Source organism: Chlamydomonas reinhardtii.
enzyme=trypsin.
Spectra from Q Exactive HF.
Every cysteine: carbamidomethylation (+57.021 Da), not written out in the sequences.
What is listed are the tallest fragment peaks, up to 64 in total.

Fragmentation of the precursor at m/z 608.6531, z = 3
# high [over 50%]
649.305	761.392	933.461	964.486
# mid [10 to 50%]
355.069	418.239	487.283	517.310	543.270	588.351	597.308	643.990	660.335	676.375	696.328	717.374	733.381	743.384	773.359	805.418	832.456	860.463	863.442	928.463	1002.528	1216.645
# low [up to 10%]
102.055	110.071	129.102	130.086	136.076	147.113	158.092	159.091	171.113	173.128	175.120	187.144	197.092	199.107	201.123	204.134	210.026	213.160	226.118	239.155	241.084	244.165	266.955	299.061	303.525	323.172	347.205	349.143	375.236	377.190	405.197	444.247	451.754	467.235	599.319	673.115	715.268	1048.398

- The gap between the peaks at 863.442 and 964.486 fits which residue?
  Subtraction gives 101.044, which matches the residue mass of threonine (T) (101.048).

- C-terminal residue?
  It is arginine (R).

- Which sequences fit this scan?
  - GRYPVSTVTTICNISR	0.99

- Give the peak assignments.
  136.076 → Y immonium
158.092 → y1-NH3
173.128 → int TV-CO
175.120 → y1
201.123 → int TV
375.236 → y3
377.190 → b3
649.305 → y5
660.335 → b6
743.384 → b7-H2O
761.392 → b7
860.463 → b8
863.442 → y7
964.486 → y8

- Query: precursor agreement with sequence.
  The error is +0.8 ppm relative to the theoretical m/z of 608.6526.

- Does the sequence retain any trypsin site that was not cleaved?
  1, namely after R2.